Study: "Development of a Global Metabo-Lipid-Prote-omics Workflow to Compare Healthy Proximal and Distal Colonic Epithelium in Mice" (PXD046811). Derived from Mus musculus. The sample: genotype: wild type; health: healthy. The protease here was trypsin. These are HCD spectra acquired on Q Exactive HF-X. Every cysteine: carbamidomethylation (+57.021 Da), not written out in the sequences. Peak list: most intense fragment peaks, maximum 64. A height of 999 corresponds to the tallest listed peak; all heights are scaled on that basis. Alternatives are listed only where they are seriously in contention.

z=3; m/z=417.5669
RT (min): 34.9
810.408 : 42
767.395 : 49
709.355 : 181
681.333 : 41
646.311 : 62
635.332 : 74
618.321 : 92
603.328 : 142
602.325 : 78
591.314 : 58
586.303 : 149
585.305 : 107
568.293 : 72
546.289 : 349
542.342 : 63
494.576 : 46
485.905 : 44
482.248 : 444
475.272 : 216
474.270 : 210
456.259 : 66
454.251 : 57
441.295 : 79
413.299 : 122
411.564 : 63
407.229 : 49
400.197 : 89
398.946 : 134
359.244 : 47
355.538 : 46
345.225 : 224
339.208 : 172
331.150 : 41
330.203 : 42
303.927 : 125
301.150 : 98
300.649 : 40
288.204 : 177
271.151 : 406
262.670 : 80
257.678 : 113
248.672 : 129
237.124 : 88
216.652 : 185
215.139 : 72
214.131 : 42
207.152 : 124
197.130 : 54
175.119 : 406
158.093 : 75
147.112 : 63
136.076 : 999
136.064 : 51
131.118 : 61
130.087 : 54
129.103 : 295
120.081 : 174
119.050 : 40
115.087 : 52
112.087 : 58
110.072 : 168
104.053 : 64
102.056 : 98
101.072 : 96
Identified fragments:
E immonium: 102.056
R-NH3 immonium: 112.087
Y immonium: 136.076
y1-NH3: 158.093
y1: 175.119
b5-H2O^2+: 262.670
y2: 288.204
p-H2O^3+: 411.564
a4: 413.299
b4: 441.295
b8^2+: 482.248
b5: 542.342
y4: 546.289
y5: 709.355
y6: 810.408
Shortlist:
1. RKGVTYEELR: 99%
Mass error: +0.8 ppm
Bonds covered: 5 of 9
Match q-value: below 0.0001
Protein: OCIA domain-containing protein 1 (Ociad1, Q9CRD0)
Protein positions: 196-205
Order not shown by the fragments: R1-V4